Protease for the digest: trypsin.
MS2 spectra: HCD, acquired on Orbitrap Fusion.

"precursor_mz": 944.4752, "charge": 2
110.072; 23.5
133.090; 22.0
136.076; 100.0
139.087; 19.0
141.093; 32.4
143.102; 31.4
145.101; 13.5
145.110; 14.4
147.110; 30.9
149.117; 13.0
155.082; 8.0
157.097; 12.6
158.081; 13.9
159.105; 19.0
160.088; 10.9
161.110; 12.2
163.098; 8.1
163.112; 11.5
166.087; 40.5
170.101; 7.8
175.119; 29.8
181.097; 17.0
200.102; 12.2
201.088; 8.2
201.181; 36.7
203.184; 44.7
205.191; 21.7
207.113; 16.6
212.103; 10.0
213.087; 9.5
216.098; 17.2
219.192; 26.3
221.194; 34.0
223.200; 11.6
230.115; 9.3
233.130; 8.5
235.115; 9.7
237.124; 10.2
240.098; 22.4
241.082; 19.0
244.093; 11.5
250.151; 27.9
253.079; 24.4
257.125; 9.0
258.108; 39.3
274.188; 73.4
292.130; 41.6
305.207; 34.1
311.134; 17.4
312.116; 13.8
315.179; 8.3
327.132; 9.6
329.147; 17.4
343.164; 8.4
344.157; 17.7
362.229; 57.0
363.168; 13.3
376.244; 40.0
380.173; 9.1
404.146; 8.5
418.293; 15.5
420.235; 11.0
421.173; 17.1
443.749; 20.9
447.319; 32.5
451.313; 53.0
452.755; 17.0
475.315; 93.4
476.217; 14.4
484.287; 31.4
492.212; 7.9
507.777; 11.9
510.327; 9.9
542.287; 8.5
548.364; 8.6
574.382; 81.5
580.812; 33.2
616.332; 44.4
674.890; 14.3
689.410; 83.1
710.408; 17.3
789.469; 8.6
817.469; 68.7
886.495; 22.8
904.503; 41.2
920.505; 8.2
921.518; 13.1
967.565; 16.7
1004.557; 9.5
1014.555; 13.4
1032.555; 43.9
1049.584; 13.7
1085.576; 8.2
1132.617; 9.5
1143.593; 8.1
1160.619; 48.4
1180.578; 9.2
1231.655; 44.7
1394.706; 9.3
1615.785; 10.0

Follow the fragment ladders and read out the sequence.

With m/z 944.4752 and charge 2+, the precursor has a neutral mass of 1886.936 Da.

With a proton (1.007) as the starting point, the b ladder from the N-terminus reads:
b1 362.229: +361.222 = G with the terminal +304.21
b2 475.315: +113.086 = L/I
b3 574.382: +99.067 = V
b4 689.410: +115.028 = D
b5 817.469: +128.059 = Q
b6 904.503: +87.034 = S
b7 1032.555: +128.052 = Q
b8 1160.619: +128.064 = Q
b9 1231.655: +71.036 = A
b10 1394.706: +163.051 = Y
From the final b ion to the full peptide (MH+, water subtracted): 475.23 = a stretch of undetermined residues

The steps fix [iTRAQ8plex]-GLVDQSQQAY[475.23], where a mass stands for residues that they leave open. L stands for leucine or isoleucine, which have the same mass.

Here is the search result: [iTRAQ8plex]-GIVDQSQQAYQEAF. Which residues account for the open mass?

- QEAF: calculated 475.207, observed 475.23
Peptide mass: 1886.932 Da (calculated).

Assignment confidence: firm
Interpreted peaks:
immonium Y: 136.076
b2: 475.315
b4: 689.410
b3: 574.382
b5: 817.469
b1: 362.229
b8: 1160.619
b9: 1231.655
b7: 1032.555
b6: 904.503
y1: 166.087
a2: 447.319
b6-H2O: 886.495
internal QSQ: 344.157
internal QEA-H2O: 311.134
internal QEA: 329.147
internal YQE: 421.173
y4-H2O: 476.217
b7-H2O: 1014.555
y2: 237.124
a8: 1132.617
a7: 1004.557
b10: 1394.706
a5: 789.469
b8-NH3: 1143.593